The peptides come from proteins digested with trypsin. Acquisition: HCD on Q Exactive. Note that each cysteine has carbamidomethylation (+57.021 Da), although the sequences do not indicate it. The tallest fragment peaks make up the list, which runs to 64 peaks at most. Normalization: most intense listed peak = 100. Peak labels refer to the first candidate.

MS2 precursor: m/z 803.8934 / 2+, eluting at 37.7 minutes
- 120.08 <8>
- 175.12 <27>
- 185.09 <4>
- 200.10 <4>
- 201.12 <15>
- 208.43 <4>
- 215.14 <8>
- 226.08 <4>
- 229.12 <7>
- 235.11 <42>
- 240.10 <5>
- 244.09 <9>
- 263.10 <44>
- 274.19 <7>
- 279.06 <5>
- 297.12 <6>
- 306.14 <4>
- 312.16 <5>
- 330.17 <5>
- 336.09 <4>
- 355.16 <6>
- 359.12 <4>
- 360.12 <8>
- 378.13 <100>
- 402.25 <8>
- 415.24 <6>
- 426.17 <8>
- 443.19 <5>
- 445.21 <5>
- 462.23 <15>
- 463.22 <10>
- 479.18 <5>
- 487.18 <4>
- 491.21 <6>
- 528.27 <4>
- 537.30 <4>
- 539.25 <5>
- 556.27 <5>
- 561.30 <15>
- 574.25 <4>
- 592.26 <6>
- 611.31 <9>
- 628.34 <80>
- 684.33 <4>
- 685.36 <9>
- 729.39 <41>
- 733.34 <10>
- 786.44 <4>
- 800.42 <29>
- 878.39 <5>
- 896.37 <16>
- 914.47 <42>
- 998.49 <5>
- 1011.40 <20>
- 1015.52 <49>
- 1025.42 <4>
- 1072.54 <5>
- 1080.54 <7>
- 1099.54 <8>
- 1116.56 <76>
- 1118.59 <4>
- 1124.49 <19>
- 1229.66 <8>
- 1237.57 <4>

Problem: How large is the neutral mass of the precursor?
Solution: 1605.772 Da = 2 × (m/z − 1.00728).

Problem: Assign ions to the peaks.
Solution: imm. F at 120.08, y1 at 175.12, int(DI-CO) at 201.12, int(IT) at 215.14, int(DI) at 229.12, a2 at 235.11, b2 at 263.10, y2 at 274.19, int(DIT-H2O) at 312.16, int(DIT) at 330.17, int(PEQ) at 355.16, b3-H2O at 360.12, b3 at 378.13, y3 at 402.25, a4 at 463.22, b4 at 491.21, b5-H2O at 574.25, b5 at 592.26, y5-NH3 at 611.31, y5 at 628.34, y6 at 729.39, y7 at 800.42, b8 at 878.39, y8 at 914.47, y9-NH3 at 998.49, y9 at 1015.52, y10-NH3 at 1099.54, y10 at 1116.56, y11 at 1229.66

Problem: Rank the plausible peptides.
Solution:
* DFDITTNATPEQVR [99%]

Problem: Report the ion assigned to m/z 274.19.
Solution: Peak m/z 274.19 -> y2: the last 2 residues (VR), charge 1+.

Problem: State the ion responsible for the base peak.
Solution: The peak at m/z 378.13 is the ion b3, which here means the first 3 residues (DFD), charge 1+.

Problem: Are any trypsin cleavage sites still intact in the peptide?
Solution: Count: 0.